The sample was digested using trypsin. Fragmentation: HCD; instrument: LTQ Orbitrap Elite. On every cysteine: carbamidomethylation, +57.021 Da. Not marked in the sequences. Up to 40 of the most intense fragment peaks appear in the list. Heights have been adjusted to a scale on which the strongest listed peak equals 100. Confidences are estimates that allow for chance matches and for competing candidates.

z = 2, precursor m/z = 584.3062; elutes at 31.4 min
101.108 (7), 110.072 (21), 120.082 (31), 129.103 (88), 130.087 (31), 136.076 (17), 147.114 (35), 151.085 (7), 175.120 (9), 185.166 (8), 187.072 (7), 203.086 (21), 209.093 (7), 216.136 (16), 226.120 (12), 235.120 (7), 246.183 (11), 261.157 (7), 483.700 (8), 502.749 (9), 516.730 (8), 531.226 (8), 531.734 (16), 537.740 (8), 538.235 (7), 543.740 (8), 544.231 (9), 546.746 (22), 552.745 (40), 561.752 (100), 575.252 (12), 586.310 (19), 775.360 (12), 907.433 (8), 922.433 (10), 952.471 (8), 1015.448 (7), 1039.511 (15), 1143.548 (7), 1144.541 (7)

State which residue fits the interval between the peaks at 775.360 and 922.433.
Spacing 147.073 -> phenylalanine (F), residue mass 147.068.

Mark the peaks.
147.114 y1
246.183 y2
952.471 y9
1039.511 y10
216.136 b2
775.360 b8
922.433 b9
129.103 y1-H2O
130.087 y1-NH3
101.108 a1
120.082 imm. F

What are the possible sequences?
1. KSNTDASAFVK, very strong, 99%

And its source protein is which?
pH-responsive protein 2 (PHR2, O13318), residues 164 to 174.

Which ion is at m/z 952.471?
The annotation at m/z 952.471 is y9, which stands for the last 9 residues (NTDASAFVK), charge 1+.

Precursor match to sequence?
That is an error of +4.0 ppm, since the calculated m/z is 584.3039.